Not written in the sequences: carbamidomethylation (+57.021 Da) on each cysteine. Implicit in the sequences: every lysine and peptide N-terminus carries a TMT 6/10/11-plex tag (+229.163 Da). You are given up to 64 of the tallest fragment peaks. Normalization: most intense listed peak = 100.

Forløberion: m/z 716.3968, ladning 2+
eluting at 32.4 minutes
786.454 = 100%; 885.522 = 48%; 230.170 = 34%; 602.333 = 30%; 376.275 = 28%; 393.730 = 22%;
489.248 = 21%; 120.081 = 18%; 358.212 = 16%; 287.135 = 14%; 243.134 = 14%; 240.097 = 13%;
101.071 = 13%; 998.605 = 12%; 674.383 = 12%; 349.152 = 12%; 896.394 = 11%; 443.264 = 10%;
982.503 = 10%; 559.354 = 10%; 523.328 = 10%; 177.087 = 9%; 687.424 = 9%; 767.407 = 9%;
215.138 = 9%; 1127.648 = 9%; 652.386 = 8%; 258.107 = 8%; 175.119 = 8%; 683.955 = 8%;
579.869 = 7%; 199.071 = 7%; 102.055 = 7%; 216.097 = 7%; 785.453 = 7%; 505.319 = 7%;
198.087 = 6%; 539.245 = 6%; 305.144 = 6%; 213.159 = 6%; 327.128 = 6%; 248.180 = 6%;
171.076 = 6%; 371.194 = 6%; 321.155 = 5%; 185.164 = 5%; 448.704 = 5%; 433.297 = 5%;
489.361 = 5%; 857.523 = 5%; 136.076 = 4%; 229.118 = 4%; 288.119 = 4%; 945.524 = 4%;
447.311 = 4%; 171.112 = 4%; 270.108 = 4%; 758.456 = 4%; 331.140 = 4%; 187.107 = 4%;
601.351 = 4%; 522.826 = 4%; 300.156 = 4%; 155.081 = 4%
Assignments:
177.087,y2 +SA
305.144,y3 +Q
489.248,b3 +GSD
602.333,b4 +L
786.454,b6 +LA
885.522,b7 +V
998.605,b8 +L
1127.648,b9 +E
287.135,y3-H2O
288.119,y3-NH3
758.456,a6
857.523,a7
371.194,internal LEQ
101.071,imm Q
102.055,imm E
230.170,cleaved tag
Suggested sequence: GSDLLAVLEQSA
Confidence: very strong
Competing matches: none found
Mods: only the fixed ones | Molecular formula: C59[13C]4H107N14[15N]O22 | Explained intensity: 45% | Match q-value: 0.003 | Taxon: Qipengyuania flava | Precursor neutral mass: 1430.779 Da | Peptide ends: one end was not made by the enzyme | Residues whose order the peaks leave open: G1-D3, L5-A6, S11-A12

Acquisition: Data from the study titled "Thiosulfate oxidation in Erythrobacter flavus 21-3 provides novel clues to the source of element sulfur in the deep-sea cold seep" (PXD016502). The sample was sourced from Qipengyuania flava. Experimental condition: strain: 21-3; genome: CP032228; material: cells; genotype: wild type; medium: 2216E marine broth in artificial seawater. The peptides result from digestion with trypsin. Precursors were fragmented using HCD; instrument: Q Exactive Plus.